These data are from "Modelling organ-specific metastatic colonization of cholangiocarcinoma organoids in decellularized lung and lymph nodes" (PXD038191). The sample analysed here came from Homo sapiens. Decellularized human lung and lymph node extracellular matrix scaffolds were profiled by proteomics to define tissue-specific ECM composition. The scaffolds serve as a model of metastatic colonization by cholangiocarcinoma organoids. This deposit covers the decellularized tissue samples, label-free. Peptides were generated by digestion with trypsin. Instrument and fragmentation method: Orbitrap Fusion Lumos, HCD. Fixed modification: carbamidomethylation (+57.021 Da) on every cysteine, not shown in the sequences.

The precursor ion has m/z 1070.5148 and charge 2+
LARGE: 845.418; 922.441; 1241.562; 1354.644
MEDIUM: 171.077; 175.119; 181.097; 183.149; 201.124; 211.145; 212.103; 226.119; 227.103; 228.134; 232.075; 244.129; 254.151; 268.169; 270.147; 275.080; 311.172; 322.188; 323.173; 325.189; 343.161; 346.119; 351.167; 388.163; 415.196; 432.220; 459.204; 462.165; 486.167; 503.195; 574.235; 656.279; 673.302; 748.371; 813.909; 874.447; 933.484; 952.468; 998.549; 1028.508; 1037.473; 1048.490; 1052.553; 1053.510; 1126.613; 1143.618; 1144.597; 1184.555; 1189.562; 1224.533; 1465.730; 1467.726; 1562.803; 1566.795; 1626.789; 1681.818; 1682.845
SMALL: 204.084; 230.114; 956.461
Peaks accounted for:
* 922.441 = y8
* 1037.473 = y9 +D
* 1241.562 = y11 +GF
* 1354.644 = y12 +L
* 1467.726 = y13 +I
* 1566.795 = y14 +V
* 1681.818 = y15 +D
* 232.075 = b2 +AC
* 346.119 = b3 +N
* 459.204 = b4 +L
* 574.235 = b5 +D
* 673.302 = b6 +V
* 1224.533 = y11-NH3
* 656.279 = b6-NH3
* 204.084 = a2
* 228.134 = internal NL
* 275.080 = internal CN
* 343.161 = internal NLD
* 503.195 = internal CNLD
Leading candidate: ACNLDVILGFDGSRDQNVF, probability 99%
Mods: only the fixed ones; Formula: C92H142N26O31S; Calculated monoisotopic mass: 2139.0055 Da; Mass error: +4.5 ppm; Explained intensity: 45%; From protein: Collagen alpha-3(VI) chain (COL6A3, P12111); Observed mass: 2139.015 Da; Order taken from the database: A1-C2, G9-F10, G12-F19